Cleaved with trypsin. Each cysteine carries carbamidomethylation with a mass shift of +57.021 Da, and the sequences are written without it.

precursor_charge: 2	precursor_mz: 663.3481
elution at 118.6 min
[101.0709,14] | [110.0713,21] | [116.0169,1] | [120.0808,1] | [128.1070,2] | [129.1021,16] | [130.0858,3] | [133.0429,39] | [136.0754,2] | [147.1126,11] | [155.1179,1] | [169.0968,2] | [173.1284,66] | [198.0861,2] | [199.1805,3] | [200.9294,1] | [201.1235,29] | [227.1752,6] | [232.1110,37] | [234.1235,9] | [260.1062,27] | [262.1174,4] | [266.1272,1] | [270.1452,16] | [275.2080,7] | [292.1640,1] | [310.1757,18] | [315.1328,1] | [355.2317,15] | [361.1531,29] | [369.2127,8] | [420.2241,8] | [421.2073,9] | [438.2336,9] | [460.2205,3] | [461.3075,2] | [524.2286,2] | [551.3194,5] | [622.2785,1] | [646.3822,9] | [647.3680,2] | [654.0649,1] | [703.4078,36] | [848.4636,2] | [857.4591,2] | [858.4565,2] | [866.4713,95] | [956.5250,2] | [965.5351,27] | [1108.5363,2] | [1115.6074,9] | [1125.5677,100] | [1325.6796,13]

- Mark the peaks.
  147.1126: y1; 275.2080: y2; 461.3075: y4; 646.3822: y6; 703.4078: y7; 866.4713: y8; 965.5351: y9; 1125.5677: y10; 201.1235: b2; 361.1531: b3; 460.2205: b4; 129.1021: y1-H2O; 130.0858: y1-NH3; 848.4636: y8-H2O; 1108.5363: y10-NH3; 173.1284: a2; 1325.6796: parent; 232.1110: VC-CO internal; 260.1062: VC internal; 101.0709: immonium Q; 133.0429: immonium C(cam); 136.0754: immonium Y

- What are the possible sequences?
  {"TVCVYGGQSVKK": "99%"}

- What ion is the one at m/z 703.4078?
  m/z 703.4078 = y7; the last 7 residues (GGQSVKK), charge 1+.

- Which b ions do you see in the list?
  b2, b3 and b4.